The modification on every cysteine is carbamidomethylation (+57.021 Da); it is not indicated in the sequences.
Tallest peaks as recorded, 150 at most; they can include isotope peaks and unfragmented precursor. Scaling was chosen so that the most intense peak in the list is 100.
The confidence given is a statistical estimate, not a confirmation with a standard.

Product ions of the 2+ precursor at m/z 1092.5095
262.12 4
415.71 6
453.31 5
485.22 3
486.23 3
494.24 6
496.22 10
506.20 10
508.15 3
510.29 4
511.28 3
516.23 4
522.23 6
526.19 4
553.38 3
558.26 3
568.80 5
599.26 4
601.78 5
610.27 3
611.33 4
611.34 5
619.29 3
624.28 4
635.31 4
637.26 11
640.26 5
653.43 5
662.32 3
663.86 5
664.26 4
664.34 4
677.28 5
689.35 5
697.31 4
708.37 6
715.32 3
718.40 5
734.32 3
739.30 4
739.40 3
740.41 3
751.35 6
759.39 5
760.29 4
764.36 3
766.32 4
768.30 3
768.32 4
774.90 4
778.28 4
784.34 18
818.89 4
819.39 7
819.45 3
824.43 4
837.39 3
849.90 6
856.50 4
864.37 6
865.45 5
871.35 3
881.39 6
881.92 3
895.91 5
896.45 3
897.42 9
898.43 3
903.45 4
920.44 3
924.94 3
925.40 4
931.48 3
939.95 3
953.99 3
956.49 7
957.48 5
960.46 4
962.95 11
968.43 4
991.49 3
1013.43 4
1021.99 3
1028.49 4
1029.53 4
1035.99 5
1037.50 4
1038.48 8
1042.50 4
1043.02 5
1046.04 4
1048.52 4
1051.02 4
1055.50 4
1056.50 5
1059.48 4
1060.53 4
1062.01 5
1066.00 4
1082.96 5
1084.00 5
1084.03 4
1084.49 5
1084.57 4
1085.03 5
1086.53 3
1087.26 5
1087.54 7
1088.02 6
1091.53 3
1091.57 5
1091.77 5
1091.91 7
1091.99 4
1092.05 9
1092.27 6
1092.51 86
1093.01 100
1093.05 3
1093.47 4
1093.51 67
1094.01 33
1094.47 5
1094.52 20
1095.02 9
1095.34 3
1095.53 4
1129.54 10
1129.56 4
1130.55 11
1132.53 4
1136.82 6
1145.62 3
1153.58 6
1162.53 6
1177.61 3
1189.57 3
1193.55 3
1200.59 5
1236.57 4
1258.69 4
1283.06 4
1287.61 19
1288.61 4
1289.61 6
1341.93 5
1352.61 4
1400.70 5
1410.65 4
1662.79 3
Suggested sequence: LM[+15.9949]FNDFLSASSDTQTSLYK [99%]
Matched intensity: 43%
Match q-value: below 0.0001
Organism: Homo sapiens
Precursor neutral mass: 2183.004 Da
Identified fragments:
y4	510.29
y5	611.34
y6	739.40
y9	1042.50
y10	1129.54
y11	1200.59
y12	1287.61
y13	1400.70
y15	1662.79
y18^2+	1035.99
b4	522.23
b5	637.26
b6	784.34
b7	897.42
b9	1055.50
y12-H2O^2+	635.31
b6-H2O	766.32
b9-CH4SO	991.49
b9-NH3	1038.48
prec-NH3^2+	1084.00
prec^2+	1092.51
b9 M+1	1056.50
prec^2+ M+1	1093.01
prec^2+ M+2	1093.51
prec^2+ M+3	1094.01
y12 M+1	1288.61
y12 M+2	1289.61

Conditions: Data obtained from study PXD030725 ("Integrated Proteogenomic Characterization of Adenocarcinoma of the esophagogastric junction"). Taxonomy: Homo sapiens. The sample: material: esophagogastric junction tissue. Enzyme: trypsin. The peptides were measured on autoflex.